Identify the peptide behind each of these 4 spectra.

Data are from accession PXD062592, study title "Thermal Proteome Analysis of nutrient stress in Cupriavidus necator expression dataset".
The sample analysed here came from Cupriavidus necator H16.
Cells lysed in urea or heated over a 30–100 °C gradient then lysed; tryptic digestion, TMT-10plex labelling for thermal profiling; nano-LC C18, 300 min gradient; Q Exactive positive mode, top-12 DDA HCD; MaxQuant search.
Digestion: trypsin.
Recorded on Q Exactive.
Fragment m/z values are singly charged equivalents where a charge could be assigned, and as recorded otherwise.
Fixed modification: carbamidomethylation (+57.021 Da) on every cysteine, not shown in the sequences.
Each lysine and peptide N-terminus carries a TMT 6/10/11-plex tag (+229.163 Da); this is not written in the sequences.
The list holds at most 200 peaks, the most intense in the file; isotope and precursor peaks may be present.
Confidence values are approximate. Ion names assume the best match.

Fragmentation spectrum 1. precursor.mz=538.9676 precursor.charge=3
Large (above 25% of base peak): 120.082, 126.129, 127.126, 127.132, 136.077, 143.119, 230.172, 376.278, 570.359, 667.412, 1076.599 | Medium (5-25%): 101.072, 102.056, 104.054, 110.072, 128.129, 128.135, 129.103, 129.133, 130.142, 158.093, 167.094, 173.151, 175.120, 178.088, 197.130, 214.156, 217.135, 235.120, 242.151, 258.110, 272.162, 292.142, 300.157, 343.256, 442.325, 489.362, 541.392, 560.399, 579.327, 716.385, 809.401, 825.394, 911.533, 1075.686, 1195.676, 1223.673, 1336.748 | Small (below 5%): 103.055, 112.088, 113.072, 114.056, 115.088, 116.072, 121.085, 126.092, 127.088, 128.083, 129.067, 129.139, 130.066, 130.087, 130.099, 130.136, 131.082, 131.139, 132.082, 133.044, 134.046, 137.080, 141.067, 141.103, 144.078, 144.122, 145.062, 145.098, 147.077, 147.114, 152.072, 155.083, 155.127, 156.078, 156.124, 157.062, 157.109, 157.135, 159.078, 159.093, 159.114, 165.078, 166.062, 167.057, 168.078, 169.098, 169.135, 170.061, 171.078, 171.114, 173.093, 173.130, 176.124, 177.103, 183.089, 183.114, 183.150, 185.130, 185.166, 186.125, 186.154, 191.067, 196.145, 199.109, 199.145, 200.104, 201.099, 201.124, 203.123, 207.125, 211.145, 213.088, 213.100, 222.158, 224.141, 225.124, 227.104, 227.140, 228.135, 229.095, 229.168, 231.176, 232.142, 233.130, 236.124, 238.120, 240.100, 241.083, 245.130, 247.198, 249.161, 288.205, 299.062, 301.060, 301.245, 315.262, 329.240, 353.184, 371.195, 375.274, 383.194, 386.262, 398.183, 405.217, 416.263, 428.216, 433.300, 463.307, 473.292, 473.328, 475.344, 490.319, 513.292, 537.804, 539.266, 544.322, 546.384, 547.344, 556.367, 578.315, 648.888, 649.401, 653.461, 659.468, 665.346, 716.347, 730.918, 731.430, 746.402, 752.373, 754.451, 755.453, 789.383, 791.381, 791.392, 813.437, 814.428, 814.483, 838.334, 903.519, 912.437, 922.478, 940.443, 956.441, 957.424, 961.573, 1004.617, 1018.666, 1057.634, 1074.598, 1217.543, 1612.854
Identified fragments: 376.278 (y(1)), 489.362 (y(2)), 560.399 (y(3)), 659.468 (y(4)), 578.315 (b(3)), 665.346 (b(4)), 809.401 (b(6)), 956.441 (b(7)), 791.392 (b(6)-H2O), 104.054 (imm. M), 120.082 (imm. F), 230.172 (whole tag), 126.129 (reporter), 127.126 (reporter), 127.132 (reporter), 128.129 (reporter), 128.135 (reporter), 129.133 (reporter), 129.139 (reporter), 130.136 (reporter), 130.142 (reporter), 131.139 (reporter), 121.085 (imm. F isotope), 231.176 (whole tag isotope)
Peptide call: SFNSSGM[Oxidation]VAIK, probability 0.98
PTMs: oxidation on M7 | Molecular formula: C65[13C]8H121N15[15N]2O21S | Protein's organism: Cupriavidus necator | Observed mass: 1613.881 Da

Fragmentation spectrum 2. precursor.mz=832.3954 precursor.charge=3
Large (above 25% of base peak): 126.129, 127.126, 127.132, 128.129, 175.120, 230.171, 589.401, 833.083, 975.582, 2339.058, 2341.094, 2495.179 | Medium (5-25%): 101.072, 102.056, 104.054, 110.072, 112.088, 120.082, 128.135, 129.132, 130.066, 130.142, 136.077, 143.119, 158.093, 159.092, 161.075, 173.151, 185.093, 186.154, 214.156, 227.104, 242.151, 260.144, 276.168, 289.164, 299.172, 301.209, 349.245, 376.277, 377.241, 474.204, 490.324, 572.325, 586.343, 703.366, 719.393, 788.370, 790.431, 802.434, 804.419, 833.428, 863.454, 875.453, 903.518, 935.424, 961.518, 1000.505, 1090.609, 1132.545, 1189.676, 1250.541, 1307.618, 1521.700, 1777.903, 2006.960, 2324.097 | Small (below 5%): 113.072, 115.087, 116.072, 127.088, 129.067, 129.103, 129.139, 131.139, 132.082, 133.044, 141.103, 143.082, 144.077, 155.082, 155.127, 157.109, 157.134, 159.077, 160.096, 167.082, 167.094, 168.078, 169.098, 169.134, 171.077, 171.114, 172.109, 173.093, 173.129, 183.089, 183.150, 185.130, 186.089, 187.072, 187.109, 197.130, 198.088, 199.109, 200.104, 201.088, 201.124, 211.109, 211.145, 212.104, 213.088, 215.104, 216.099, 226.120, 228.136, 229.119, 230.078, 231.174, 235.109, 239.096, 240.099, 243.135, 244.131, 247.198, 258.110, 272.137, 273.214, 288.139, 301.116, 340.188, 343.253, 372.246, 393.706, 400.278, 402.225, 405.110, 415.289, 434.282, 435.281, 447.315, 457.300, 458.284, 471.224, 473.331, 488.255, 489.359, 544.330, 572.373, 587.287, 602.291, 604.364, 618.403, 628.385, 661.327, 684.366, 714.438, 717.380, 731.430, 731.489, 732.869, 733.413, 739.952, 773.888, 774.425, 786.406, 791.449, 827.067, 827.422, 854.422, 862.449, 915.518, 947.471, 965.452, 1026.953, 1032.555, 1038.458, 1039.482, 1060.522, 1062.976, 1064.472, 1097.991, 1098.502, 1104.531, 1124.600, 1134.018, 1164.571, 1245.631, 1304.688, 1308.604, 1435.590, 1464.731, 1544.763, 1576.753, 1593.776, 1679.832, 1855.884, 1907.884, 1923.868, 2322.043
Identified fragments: 175.120 (y(1)), 276.168 (y(2)), 488.255 (y(4)), 602.291 (y(5)), 935.424 (y(8)), 1064.472 (y(9)), 1250.541 (y(10)), 400.278 (b(2)), 457.300 (b(3)), 586.343 (b(4)), 717.380 (b(5)), 804.419 (b(6)), 875.453 (b(7)), 1132.545 (b(9)), 1245.631 (b(10)), 157.109 (y(1)-H2O), 158.093 (y(1)-NH3), 471.224 (y(4)-NH3), 786.406 (b(6)-H2O), 2495.179 (p), 101.072 (imm. Q), 102.056 (imm. E), 104.054 (imm. M), 112.088 (imm. R-NH3), 159.092 (imm. W), 230.171 (whole tag), 126.129 (reporter), 127.126 (reporter), 127.132 (reporter), 128.129 (reporter), 128.135 (reporter), 129.132 (reporter), 129.139 (reporter), 130.142 (reporter), 131.139 (reporter), 160.096 (imm. W isotope), 231.174 (whole tag isotope)
Peptide call: GLGEMSAEQLWETTMNPDTR, probability 0.90
PTMs: only the fixed ones | Molecular formula: C102[13C]4H168N27[15N]O37S2 | Protein's organism: Cupriavidus necator | Observed mass: 2494.164 Da

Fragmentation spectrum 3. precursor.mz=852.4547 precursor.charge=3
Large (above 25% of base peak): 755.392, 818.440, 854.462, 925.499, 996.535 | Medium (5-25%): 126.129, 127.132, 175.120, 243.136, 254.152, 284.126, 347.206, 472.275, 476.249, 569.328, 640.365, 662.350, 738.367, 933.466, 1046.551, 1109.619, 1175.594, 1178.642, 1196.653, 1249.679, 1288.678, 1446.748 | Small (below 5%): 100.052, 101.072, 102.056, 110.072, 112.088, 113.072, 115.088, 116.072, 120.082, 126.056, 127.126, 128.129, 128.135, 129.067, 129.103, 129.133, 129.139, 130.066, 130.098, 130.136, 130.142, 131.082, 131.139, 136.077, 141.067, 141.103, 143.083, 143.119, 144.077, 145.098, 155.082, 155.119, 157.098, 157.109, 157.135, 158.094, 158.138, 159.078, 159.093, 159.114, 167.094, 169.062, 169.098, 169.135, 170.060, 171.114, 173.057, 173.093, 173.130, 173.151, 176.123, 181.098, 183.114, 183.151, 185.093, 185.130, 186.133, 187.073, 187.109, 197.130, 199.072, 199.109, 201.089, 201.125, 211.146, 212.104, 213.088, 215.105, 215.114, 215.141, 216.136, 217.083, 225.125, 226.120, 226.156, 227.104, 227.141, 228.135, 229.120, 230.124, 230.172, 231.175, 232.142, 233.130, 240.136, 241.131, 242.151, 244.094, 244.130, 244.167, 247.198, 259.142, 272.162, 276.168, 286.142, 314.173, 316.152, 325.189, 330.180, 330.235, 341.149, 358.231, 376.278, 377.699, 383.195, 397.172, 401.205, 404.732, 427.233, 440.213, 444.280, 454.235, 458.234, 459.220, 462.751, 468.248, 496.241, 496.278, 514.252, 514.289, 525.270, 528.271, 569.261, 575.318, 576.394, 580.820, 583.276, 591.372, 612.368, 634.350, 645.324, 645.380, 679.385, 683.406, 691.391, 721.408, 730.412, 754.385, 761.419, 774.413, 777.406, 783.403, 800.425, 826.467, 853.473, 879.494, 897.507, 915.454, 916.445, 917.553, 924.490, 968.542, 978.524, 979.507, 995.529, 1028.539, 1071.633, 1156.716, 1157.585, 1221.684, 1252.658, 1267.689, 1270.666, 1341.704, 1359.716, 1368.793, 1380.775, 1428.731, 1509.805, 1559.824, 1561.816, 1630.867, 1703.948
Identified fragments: 175.120 (y(1)), 276.168 (y(2)), 347.206 (y(3)), 476.249 (y(4)), 575.318 (y(5)), 662.350 (y(6)), 761.419 (y(7)), 818.440 (y(8)), 933.466 (y(9)), 1046.551 (y(10)), 1175.594 (y(11)), 1288.678 (y(12)), 1359.716 (y(13)), 1446.748 (y(14)), 1559.824 (y(15)), 1630.867 (y(16)), 358.231 (b(1)), 472.275 (b(2)), 569.328 (b(3)), 640.365 (b(4)), 755.392 (b(5)), 854.462 (b(6)), 925.499 (b(7)), 996.535 (b(8)), 1109.619 (b(9)), 1196.653 (b(10)), 1267.689 (b(11)), 1380.775 (b(12)), 1509.805 (b(13)), 157.109 (y(1)-H2O), 158.094 (y(1)-NH3), 259.142 (y(2)-NH3), 330.180 (y(3)-NH3), 458.234 (y(4)-H2O), 459.220 (y(4)-NH3), 645.324 (y(6)-NH3), 800.425 (y(8)-H2O), 915.454 (y(9)-H2O), 916.445 (y(9)-NH3), 1028.539 (y(10)-H2O), 1157.585 (y(11)-H2O), 1270.666 (y(12)-H2O), 1341.704 (y(13)-H2O), 1428.731 (y(14)-H2O), 738.367 (b(5)-NH3), 978.524 (b(8)-H2O), 979.507 (b(8)-NH3), 1178.642 (b(10)-H2O), 1249.679 (b(11)-H2O), 330.235 (a(1)), 444.280 (a(2)), 612.368 (a(4)), 826.467 (a(6)), 897.507 (a(7)), 968.542 (a(8)), 115.088 (internal AA-CO), 129.103 (internal GV-CO), 131.082 (internal SA-CO), 141.067 (internal SA-H2O), 141.103 (internal PA-CO), 143.083 (internal AA), 143.119 (internal VA-CO), 145.098 (internal AT-CO), 155.082 (internal AT-H2O), 157.098 (internal GV), 157.135 (internal AL-CO), 159.078 (internal SA), 159.114 (internal VS-CO), 169.098 (internal PA), 171.114 (internal VA), 173.057 (internal DG), 173.093 (internal AT), 173.130 (internal LS-CO), 183.114 (internal LS-H2O), 185.130 (internal AL), 187.073 (internal AD), 187.109 (internal VS), 201.089 (internal EA), 201.125 (internal LS), 212.104 (internal NP), 215.105 (internal DV), 215.141 (internal LE-CO), 225.125 (internal LE-H2O), 226.120 (internal GVS-H2O), 229.120 (internal ID), 242.151 (internal VAA), 243.136 (internal LE), 244.130 (internal GVS), 254.152 (internal ALS-H2O), 272.162 (internal ALS), 284.126 (internal PAD), 286.142 (internal ADV), 314.173 (internal ALE), 316.152 (internal SVE), 383.195 (internal PADV), 401.205 (internal SALE), 454.235 (internal PADVA), 525.270 (internal PADVAA), 101.072 (imm. Q), 102.056 (imm. E), 112.088 (imm. R-NH3), 230.172 (whole tag), 126.129 (reporter), 127.126 (reporter), 127.132 (reporter), 128.129 (reporter), 128.135 (reporter), 129.133 (reporter), 129.139 (reporter), 130.136 (reporter), 130.142 (reporter), 131.139 (reporter), 158.138 (internal AL-CO isotope), 176.123 (y(1) isotope), 186.133 (internal AL isotope), 230.124 (internal ID isotope), 231.175 (whole tag isotope)
Peptide call: QNPADVAALSALEIDGVSVEATR, probability 0.99
PTMs: only the fixed ones | Molecular formula: C106[13C]4H184N29[15N]O39 | Protein's organism: Cupriavidus necator | Observed mass: 2554.342 Da

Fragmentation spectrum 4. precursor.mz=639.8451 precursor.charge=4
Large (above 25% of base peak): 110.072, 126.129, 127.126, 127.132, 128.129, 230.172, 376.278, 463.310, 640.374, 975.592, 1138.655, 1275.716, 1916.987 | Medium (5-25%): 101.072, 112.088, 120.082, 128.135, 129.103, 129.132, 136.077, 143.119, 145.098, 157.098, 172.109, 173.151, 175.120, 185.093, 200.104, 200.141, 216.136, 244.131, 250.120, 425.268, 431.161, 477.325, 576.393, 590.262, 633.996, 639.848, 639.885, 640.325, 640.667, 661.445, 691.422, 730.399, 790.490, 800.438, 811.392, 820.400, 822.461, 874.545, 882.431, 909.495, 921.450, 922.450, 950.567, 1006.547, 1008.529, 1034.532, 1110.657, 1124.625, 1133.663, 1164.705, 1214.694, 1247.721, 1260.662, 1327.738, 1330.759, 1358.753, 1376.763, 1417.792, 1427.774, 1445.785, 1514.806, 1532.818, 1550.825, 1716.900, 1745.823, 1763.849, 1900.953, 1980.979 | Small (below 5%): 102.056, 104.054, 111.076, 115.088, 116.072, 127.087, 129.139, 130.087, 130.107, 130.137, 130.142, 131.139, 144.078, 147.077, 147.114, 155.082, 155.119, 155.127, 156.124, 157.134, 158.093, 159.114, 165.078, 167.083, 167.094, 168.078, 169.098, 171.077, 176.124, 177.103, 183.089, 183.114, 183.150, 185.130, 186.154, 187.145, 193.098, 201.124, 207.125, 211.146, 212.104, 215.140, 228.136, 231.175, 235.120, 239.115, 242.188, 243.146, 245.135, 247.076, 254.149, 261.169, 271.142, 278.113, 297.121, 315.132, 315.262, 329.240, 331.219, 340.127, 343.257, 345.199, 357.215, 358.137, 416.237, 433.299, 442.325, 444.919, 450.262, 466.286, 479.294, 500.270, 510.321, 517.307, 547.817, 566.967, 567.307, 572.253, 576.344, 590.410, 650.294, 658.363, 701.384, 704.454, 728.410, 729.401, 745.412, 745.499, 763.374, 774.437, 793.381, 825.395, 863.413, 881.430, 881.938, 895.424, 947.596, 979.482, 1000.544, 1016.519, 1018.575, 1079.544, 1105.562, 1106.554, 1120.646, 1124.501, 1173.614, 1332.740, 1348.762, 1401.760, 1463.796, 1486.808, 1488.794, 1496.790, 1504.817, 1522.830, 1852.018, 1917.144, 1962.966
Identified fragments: 376.278 (y(1)), 463.310 (y(2)), 576.393 (y(3)), 691.422 (y(4)), 822.461 (y(5)), 909.495 (y(6)), 1006.547 (y(7)), 745.499 (b(3)), 874.545 (b(4)), 975.592 (b(5)), 1138.655 (b(6)), 1275.716 (b(7)), 1376.763 (b(8)), 1463.796 (b(9)), 1550.825 (b(10)), 1980.979 (b(14)), 479.294 (b(5)-H2O 2+), 1120.646 (b(6)-H2O), 1358.753 (b(8)-H2O), 1445.785 (b(9)-H2O), 1532.818 (b(10)-H2O), 1716.900 (b(12)-H2O), 1962.966 (b(14)-H2O), 947.596 (a(5)), 1110.657 (a(6)), 1247.721 (a(7)), 1348.762 (a(8)), 1522.830 (a(10)), 639.848 (p 4+), 431.161 (internal PSMD), 102.056 (imm. E), 104.054 (imm. M), 110.072 (imm. H), 136.077 (imm. Y), 230.172 (whole tag), 126.129 (reporter), 127.126 (reporter), 127.132 (reporter), 128.129 (reporter), 128.135 (reporter), 129.132 (reporter), 129.139 (reporter), 130.137 (reporter), 130.142 (reporter), 131.139 (reporter), 111.076 (imm. H isotope), 231.175 (whole tag isotope)
Peptide call: KSAETYHTSSPSMDISK, probability 0.99
PTMs: only the fixed ones | Molecular formula: C102[13C]12H185N24[15N]3O36S | Protein's organism: Cupriavidus necator | Observed mass: 2555.351 Da